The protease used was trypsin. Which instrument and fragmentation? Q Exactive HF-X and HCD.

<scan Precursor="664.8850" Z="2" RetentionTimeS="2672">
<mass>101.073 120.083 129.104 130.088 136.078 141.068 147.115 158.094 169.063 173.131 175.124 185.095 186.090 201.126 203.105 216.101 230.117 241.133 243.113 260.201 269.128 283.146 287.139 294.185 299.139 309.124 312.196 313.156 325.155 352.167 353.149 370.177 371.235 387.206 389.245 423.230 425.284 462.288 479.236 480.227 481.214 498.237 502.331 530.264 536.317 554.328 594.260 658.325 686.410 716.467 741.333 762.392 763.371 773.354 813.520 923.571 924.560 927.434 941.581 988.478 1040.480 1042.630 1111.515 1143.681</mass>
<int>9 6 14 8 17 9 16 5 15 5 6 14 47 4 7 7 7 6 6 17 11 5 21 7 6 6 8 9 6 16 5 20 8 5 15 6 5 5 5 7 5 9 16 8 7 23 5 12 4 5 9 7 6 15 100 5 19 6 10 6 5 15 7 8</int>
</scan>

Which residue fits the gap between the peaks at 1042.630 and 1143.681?
The residue mass of threonine (T) is 101.048, which matches the gap of 101.051.

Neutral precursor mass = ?
1327.755 Da, i.e. (m/z − 1.00728) × 2.

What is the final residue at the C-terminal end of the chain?
That is lysine (K).

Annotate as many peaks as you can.
y1 +K 147.12, y2 +I 260.20, y3 +E 389.25, y4 +I 502.33, y6 +TI 716.47, y7 +P 813.52, y8 +Q 941.58, y9 +T 1042.63, y10 +T 1143.68, b2 +AN 186.09, b3 +T 287.14, y1-H2O 129.10, y1-NH3 130.09, y3-H2O 371.24, y8-H2O 923.57, y8-NH3 924.56, y8-H2O 2+ 462.29, b2-NH3 169.06, b3-H2O 269.13, b4-H2O 370.18, b5-H2O 498.24, a2 158.09, internal TT-H2O 185.10, internal TT 203.11, internal NT 216.10, internal TQ 230.12, internal PTI-H2O 294.19, internal PTI 312.20, internal PTII 425.28, internal PTIIE 554.33, imm(Q) 101.07

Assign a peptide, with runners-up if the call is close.
#1 ANTTQPTIIEIK: secure

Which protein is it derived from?
Transketolase (tkt, A0A1D2K664, Brochothrix thermosphacta), residues 235 to 246.

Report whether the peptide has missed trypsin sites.
No missed sites.

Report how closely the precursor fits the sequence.
Using the theoretical m/z of 664.8746, one obtains an error of +15.6 ppm.

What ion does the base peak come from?
Assignment for m/z 813.520: y7, i.e. the last 7 residues (PTIIEIK), charge 1+.